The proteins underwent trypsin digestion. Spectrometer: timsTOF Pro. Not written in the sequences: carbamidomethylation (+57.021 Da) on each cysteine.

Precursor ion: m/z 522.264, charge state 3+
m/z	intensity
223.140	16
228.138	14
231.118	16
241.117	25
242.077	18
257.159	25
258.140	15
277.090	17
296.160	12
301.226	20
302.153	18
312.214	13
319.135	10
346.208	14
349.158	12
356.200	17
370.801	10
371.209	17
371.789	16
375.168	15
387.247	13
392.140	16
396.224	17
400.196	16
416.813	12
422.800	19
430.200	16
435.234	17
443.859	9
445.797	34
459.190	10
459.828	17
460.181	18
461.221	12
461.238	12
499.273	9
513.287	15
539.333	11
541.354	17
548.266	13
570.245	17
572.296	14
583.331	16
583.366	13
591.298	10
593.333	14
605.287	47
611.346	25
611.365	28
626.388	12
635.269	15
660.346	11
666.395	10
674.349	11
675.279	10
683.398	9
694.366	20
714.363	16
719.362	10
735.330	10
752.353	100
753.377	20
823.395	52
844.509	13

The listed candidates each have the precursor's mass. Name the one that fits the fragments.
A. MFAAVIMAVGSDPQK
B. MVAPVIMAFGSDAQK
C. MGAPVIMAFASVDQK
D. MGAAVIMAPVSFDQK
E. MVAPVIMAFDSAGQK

(B)

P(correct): 0.90
Peak labels: y3+ (346.208) | y4+ (461.238) | y5+ (548.266) | y6+ (605.287) | y7+ (752.353) | y8+ (823.395) | b2+ (231.118) | b3+ (302.153) | b6+ (611.365) | y2-H2O+ (257.159) | y2-NH3+ (258.140) | y7-NH3+ (735.330) | a6+ (583.366)